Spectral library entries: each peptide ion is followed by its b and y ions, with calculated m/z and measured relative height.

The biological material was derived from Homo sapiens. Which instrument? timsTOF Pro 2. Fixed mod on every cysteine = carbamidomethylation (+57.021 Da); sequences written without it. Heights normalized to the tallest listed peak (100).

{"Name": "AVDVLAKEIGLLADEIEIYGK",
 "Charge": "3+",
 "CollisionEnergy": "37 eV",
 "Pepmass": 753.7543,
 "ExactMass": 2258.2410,
 "peakList": [[286.140,75,"b3"],[349.216,15,"b7++"],[367.198,52,"y3"],[385.208,29,"b4"],[426.229,35,"y7++"],[470.279,41,"b9++"],[480.282,22,"y4"],[498.292,35,"b5"],[498.790,34,"b10++"],[555.332,50,"b11++"],[569.329,42,"b6"],[575.803,24,"y10++"],[609.324,32,"y5"],[611.874,26,"b12++"],[632.345,27,"y11++"],[647.392,48,"b13++"],[697.424,16,"b7"],[704.906,23,"b14++"],[717.398,12,"y13++"],[722.408,85,"y6"],[769.427,31,"b15++"],[781.919,27,"y14++"],[825.969,18,"b16++"],[826.467,72,"b8"],[845.967,28,"y15++"],[851.451,51,"y7"],[881.485,31,"y16++"],[938.027,35,"y17++"],[939.551,64,"b9"],[966.478,100,"y8"],[987.562,14,"y18++"],[996.572,62,"b10"],[1037.515,99,"y9"],[1045.075,17,"y19++"],[1094.609,23,"y20++"],[1109.656,69,"b11"],[1150.599,21,"y10"],[1222.741,21,"b12"],[1263.683,11,"y11"],[1293.778,21,"b13"],[1320.705,18,"y12"],[1408.805,19,"b14"],[1433.789,13,"y13"],[1537.847,13,"b15"],[1562.831,9,"y14"],[1690.926,14,"y15"]]}

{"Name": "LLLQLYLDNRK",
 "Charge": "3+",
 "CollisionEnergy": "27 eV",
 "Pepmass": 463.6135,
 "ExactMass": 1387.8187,
 "peakList": [[417.257,36,"y3"],[461.261,100,"y7++"],[525.291,51,"y8++"],[532.284,33,"y4"],[581.402,16,"b5"],[581.833,50,"y9++"],[638.375,47,"y10++"],[645.368,50,"y5"],[808.431,40,"y6"],[921.515,72,"y7"],[1086.619,27,"b9"]]}

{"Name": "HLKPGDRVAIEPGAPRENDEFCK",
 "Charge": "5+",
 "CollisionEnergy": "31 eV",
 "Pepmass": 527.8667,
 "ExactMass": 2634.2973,
 "peakList": [[251.150,57,"b2"],[307.143,74,"y2"],[379.245,20,"b3"],[402.727,17,"b7++"],[452.262,22,"b8++"],[454.212,28,"y3"],[487.780,100,"b9++"],[544.322,89,"b10++"],[549.238,10,"y8++"],[583.254,33,"y4"],[597.764,16,"y9++"],[608.844,91,"b11++"],[633.283,30,"y10++"],[648.346,9,"b6"],[661.793,57,"y11++"],[685.881,18,"b13++"],[698.281,11,"y5"],[710.320,63,"y12++"],[721.399,11,"b14++"],[774.841,17,"y13++"],[812.324,11,"y6"],[903.516,10,"b8"],[941.367,9,"y7"],[969.519,13,"b18++"],[974.553,14,"b9"],[1080.511,11,"y19++"],[1087.637,6,"b10"],[1091.554,14,"b20++"],[1097.468,7,"y8"],[1194.521,15,"y9"],[1216.680,1,"b11"],[1322.579,7,"y11"],[1419.632,7,"y12"]]}

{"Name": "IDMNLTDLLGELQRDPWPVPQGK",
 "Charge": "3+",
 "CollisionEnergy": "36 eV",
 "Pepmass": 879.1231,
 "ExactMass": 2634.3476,
 "peakList": [[229.118,42,"b2"],[360.159,28,"b3"],[429.246,22,"y4"],[474.202,54,"b4"],[528.314,18,"y5"],[587.286,56,"b5"],[590.317,27,"y10++"],[625.367,50,"y6"],[654.346,49,"y11++"],[688.333,19,"b6"],[803.360,28,"b7"],[803.920,5,"y14++"],[811.446,27,"y7"],[860.462,51,"y15++"],[864.435,35,"b15++"],[908.499,29,"y8"],[916.444,35,"b8"],[917.005,31,"y16++"],[974.518,52,"y17++"],[1006.001,35,"b17++"],[1025.042,100,"y18++"],[1029.529,33,"b9"],[1081.584,33,"y19++"],[1104.062,38,"b19++"],[1138.605,36,"y20++"],[1152.588,10,"b20++"],[1204.126,67,"y21++"],[1261.639,41,"y22++"],[1328.677,21,"b12"],[1456.735,30,"b13"]]}

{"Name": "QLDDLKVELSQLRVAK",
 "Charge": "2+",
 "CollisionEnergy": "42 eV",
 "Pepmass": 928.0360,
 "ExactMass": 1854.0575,
 "peakList": [[472.204,53,"b4"],[585.288,86,"b5"],[713.383,39,"b6"],[914.578,77,"y8"],[1043.621,70,"y9"],[1142.689,66,"y10"],[1270.784,100,"y11"]]}

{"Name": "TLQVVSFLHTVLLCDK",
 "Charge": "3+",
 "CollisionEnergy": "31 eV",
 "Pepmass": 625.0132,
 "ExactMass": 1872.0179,
 "peakList": [[215.139,88,"b2"],[343.198,51,"b3"],[442.266,60,"b4"],[613.351,15,"b11++"],[623.337,96,"y10++"],[666.853,79,"y11++"],[716.387,100,"y12++"],[765.921,75,"y13++"],[806.450,70,"b14++"],[829.950,57,"y14++"],[848.455,56,"y7"],[985.514,45,"y8"]]}

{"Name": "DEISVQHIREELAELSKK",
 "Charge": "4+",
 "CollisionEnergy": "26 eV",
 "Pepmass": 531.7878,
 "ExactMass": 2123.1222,
 "peakList": [[245.077,90,"b2"],[362.240,84,"y3"],[475.324,85,"y4"],[544.261,33,"b5"],[604.366,72,"y5"],[658.383,40,"y11++"],[675.404,65,"y6"],[725.370,59,"b12++"],[726.912,79,"y12++"],[790.941,100,"y13++"],[825.410,72,"b14++"],[840.476,86,"y14++"],[883.992,91,"y15++"]]}